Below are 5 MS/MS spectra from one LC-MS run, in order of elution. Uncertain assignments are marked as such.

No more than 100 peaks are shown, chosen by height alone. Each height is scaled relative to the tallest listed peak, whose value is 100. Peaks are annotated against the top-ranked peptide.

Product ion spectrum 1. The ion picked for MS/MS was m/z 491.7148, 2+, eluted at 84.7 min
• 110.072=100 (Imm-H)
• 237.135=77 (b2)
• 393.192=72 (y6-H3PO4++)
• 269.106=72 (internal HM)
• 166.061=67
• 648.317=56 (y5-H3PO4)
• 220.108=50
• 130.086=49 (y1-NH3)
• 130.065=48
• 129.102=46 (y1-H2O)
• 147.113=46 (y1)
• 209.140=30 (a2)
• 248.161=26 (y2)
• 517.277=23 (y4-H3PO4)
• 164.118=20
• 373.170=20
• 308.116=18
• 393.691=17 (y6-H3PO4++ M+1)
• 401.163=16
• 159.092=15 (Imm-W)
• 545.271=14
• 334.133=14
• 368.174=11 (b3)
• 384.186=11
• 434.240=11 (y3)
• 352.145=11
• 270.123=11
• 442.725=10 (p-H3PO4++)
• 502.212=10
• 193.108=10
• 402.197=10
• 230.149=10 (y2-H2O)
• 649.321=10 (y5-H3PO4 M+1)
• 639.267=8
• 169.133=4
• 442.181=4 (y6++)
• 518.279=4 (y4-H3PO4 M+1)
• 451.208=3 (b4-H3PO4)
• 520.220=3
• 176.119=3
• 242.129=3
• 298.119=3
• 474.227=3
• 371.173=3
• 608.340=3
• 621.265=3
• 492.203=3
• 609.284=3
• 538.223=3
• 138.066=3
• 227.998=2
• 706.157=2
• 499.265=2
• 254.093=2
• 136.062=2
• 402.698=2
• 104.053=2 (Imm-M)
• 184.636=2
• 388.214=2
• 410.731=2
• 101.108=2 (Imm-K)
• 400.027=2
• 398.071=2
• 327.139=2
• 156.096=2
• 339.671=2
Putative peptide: VHMT[Phospho]WTK
P(correct): 0.99
PTMs: phosphorylation on T4; Molecular formula: C41H64N11O13PS; Matched intensity: 63%; Cleavages seen: 6 of 6; Taxon: Homo sapiens; Neutral mass: 981.415 Da

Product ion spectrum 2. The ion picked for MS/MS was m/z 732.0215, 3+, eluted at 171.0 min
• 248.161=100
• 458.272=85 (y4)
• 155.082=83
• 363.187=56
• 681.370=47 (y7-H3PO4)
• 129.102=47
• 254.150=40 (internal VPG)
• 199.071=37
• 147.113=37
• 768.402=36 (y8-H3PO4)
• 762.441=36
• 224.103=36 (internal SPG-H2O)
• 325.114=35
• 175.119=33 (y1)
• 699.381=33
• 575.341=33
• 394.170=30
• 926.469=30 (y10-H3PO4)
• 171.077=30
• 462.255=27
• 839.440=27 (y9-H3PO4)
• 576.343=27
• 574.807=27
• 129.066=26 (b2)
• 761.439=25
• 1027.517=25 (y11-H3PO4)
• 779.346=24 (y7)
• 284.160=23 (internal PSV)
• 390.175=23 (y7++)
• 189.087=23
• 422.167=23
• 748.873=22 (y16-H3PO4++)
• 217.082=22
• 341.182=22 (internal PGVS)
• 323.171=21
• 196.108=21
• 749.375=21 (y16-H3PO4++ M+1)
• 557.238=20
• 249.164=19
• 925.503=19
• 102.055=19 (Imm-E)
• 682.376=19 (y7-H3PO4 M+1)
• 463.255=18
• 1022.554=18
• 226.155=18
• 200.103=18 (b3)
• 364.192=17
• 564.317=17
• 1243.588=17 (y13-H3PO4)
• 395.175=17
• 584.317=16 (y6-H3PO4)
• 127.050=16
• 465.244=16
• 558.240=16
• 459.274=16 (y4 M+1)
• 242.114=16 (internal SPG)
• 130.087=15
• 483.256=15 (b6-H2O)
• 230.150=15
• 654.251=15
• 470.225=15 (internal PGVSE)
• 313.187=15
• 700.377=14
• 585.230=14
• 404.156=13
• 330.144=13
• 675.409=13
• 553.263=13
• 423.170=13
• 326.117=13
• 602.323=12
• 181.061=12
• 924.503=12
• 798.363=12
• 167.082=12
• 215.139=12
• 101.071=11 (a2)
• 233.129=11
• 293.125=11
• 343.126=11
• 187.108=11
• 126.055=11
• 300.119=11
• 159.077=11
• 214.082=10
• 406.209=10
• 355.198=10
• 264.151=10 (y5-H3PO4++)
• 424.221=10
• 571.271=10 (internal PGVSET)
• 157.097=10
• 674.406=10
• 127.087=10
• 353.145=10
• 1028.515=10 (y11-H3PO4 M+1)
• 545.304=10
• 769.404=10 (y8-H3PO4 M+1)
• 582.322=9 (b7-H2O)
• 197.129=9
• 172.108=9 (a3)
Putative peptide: GAASTLVPGVSETSASPGS[Phospho]PSVR
P(correct): 0.80
Lower-ranked matches: GAASTLVPGVSETSAS[Phospho]PGSPSVR (0.15)
Taxon: Homo sapiens; Neutral mass: 2193.043 Da

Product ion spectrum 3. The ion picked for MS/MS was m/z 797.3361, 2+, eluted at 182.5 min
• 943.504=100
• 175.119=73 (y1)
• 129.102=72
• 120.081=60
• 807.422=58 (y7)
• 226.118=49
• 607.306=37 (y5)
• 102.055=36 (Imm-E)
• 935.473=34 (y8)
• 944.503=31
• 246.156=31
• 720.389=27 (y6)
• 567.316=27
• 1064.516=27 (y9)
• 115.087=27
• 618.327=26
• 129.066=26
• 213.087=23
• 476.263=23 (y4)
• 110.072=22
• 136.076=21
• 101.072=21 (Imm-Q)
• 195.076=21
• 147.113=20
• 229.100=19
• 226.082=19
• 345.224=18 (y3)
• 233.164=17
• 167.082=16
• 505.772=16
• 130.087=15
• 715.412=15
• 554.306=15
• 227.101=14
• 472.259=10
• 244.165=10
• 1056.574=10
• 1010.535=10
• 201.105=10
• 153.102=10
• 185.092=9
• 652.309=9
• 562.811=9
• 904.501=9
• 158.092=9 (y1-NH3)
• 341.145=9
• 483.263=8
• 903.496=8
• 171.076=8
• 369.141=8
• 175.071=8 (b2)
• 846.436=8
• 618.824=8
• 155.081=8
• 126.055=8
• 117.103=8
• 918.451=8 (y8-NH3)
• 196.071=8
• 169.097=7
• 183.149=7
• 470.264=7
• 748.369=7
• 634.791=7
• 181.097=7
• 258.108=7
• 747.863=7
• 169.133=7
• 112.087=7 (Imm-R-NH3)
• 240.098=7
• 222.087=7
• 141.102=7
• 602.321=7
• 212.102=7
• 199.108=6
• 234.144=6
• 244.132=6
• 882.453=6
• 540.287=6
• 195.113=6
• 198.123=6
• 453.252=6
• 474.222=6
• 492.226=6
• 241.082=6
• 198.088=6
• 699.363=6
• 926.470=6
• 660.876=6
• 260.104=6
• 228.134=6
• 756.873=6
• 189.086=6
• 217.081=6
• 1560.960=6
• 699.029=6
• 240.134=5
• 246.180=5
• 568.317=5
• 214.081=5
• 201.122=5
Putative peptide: SSSS[Phospho]TEQSLMMGLR
P(correct): 0.50
Lower-ranked matches: SSS[Phospho]STEQSLMMGLR (0.25); SSSST[Phospho]EQSLMMGLR (0.20)
Taxon: Homo sapiens; Neutral mass: 1592.658 Da

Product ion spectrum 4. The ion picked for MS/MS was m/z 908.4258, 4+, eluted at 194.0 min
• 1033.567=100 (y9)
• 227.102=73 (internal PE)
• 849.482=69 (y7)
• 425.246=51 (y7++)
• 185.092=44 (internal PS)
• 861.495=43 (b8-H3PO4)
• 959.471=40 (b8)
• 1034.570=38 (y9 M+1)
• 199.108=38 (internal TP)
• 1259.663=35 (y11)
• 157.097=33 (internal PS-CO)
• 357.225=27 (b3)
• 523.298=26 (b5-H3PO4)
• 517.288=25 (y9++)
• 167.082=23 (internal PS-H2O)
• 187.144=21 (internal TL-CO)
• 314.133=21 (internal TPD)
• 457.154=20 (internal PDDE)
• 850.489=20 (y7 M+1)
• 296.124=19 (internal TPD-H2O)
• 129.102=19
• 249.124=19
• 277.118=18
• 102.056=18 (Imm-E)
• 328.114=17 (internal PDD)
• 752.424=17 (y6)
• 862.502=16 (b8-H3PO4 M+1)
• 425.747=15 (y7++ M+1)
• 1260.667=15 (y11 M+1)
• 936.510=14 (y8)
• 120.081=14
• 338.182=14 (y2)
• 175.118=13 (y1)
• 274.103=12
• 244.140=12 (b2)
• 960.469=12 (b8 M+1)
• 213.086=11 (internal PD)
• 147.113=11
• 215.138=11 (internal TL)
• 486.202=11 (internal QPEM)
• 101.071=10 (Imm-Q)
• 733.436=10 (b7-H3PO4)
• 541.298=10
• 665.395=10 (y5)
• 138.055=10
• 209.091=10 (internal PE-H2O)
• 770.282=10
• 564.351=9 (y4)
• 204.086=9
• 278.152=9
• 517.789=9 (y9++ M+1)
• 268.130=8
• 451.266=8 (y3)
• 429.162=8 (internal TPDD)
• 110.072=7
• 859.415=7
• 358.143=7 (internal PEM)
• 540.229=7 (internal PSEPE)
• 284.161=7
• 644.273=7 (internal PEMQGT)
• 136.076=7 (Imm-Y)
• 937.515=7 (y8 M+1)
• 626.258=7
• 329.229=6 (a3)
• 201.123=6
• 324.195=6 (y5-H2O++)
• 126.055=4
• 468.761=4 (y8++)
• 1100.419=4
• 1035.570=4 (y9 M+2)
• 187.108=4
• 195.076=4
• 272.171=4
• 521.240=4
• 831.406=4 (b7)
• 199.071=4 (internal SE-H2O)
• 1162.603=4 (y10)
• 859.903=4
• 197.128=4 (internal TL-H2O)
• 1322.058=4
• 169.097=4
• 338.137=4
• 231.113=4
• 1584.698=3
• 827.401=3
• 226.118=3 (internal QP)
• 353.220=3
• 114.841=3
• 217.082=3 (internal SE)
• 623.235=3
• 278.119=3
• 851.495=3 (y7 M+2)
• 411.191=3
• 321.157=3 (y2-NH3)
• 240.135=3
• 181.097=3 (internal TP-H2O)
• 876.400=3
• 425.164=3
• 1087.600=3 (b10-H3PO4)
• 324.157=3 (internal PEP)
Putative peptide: SRIPS[Phospho]PLQPEMQGTPDDEPSEPEPSPSTLIYR
P(correct): 0.99
PTMs: phosphorylation on S5; Molecular formula: C153H241N40O58PS; Matched intensity: 81%; Cleavages seen: 15 of 31; Taxon: Homo sapiens; Neutral mass: 3629.674 Da

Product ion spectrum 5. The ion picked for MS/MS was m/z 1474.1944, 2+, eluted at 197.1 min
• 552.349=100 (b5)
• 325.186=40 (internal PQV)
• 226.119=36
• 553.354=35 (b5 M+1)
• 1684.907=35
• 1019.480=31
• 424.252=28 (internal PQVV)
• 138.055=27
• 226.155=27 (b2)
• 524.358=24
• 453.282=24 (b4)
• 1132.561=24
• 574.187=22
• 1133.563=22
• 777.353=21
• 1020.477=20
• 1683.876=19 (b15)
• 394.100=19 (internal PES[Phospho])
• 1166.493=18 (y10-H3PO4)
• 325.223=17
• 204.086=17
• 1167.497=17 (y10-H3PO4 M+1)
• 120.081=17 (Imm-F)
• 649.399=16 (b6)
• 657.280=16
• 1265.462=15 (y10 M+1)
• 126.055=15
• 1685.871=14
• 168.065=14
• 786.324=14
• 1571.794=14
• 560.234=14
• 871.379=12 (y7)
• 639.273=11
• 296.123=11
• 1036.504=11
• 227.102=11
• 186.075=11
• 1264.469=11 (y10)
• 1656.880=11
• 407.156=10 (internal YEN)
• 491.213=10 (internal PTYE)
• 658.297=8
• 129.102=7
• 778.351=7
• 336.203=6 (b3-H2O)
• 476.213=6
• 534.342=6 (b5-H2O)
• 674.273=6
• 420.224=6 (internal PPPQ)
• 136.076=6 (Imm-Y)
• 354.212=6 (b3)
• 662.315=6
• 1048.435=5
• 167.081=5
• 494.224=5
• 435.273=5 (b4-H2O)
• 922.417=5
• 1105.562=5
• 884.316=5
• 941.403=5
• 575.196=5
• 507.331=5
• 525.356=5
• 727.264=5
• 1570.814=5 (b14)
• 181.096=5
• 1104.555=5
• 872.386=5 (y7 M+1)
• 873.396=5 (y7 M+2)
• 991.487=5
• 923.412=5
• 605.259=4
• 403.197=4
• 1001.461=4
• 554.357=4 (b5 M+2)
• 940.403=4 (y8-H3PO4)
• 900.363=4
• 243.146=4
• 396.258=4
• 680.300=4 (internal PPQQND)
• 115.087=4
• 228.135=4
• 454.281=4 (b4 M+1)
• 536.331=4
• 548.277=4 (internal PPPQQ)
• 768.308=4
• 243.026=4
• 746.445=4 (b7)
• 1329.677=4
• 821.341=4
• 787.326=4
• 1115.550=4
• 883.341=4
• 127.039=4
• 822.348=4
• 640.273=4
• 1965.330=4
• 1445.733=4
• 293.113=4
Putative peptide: KPQVVPPPQQNDLEIPES[Phospho]PTYENFT
P(correct): 0.90
PTMs: phosphorylation on S18; Molecular formula: C129H196N31O46P; Matched intensity: 42%; Cleavages seen: 9 of 24; Taxon: Homo sapiens; Neutral mass: 2946.374 Da

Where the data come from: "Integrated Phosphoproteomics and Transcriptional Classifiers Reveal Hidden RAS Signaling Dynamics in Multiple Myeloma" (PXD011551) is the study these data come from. The sample was obtained from Homo sapiens. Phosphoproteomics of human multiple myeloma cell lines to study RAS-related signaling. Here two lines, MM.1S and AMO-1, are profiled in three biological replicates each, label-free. Sample conditions: health: multiple myeloma; strain: MM.1S; extract: phosphopeptide enrichment (Fe3+-IMAC). Digested with trypsin. Acquisition: HCD on Q Exactive Plus.